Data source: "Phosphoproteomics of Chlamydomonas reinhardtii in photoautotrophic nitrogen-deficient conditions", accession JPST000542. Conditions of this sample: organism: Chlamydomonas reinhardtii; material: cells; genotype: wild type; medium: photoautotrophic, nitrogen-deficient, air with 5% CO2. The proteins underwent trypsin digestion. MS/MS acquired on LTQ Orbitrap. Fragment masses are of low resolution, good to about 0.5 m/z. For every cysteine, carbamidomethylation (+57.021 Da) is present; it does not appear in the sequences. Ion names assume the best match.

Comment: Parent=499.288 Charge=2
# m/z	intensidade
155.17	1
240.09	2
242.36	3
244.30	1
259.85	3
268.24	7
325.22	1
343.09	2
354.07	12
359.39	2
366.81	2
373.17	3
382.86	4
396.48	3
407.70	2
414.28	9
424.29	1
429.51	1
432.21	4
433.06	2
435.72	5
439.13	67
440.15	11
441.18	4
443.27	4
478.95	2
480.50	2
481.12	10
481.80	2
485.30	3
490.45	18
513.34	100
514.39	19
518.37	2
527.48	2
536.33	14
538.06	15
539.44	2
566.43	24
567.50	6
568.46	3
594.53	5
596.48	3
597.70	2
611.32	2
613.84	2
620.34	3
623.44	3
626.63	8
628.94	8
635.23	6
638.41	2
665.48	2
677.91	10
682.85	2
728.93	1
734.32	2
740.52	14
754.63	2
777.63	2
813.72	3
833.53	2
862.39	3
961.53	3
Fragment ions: 513.34 = y(5) | 566.43 = b(5)-H2O | 514.39 = y(5) isotope | 490.45 = precursor-H2O++ | 740.52 = y(7) | 354.07 = b(3)-H2O | 414.28 = y(4) | 626.63 = y(6) | 567.50 = b(5)-H2O isotope | 485.30 = b(4)
Proposed peptides:
1. EQNIVPGIK, 85%
PTMs: none; Formula: C44H76N12O14; Matched intensity: 45%; Backbone bonds with an ion: 4 of 8; Precursor neutral mass: 996.561 Da; Residues whose order the peaks leave open: E1-Q2, P6-K9